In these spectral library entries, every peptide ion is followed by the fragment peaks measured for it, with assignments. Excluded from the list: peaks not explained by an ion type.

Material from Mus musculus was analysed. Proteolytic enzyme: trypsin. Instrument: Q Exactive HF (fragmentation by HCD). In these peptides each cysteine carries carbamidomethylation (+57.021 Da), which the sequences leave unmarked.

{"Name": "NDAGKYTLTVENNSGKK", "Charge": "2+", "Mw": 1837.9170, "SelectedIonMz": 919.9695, "mzs": [129.103,230.077,301.113,358.138,486.228,631.284,649.298,776.389,805.428,875.450,911.452,976.506,1089.583,1190.630,1353.718], "intensities": [76,44,56,34,27,17,46,32,35,24,49,50,48,92,100], "ann": ["y1-18","b2","b3","b4","b5","b6-18","b6","y7","y15^2+","y8","precursor-17^2+","y9","y10","y11","y12"]}
Probability: 99%

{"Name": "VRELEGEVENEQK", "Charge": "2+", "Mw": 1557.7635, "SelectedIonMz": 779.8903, "mzs": [129.102,130.086,147.113,226.082,239.150,244.093,256.177,257.161,258.144,275.171,386.203,404.212,498.300,501.228,518.257,627.346,642.808,647.296,746.367,770.888,771.378,813.410,884.480,912.479,932.436,1013.527,1041.521,1155.566,1256.610,1284.607,1303.597,1384.666,1412.666], "intensities": [49,22,39,12,34,18,11,28,59,40,20,12,11,9,35,40,16,18,15,16,58,69,16,57,22,15,86,46,33,100,9,13,43], "ann": ["y1-18","y1-17","y1","internal-EN-18","b2-17","internal-EN","b2","y2-18","y2-17","y2","y3-18","y3","b4","y4-17","y4","b5","b11^2+","y5","y6","precursor-18^2+","precursor-17^2+","b7","a8","b8","y8","a9","b9","b10","a11","b11","y11","a12","b12"]}
Probability: 99%

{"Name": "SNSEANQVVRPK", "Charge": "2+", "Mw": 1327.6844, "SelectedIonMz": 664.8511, "mzs": [129.103,202.083,244.165,400.269,499.337,598.408,621.335,656.340,840.508], "intensities": [100,64,27,48,42,43,46,58,77], "ann": ["y1-18","b2","y2","y3","y4","y5","y11^2+","precursor-17^2+","y7"]}
Probability: 99%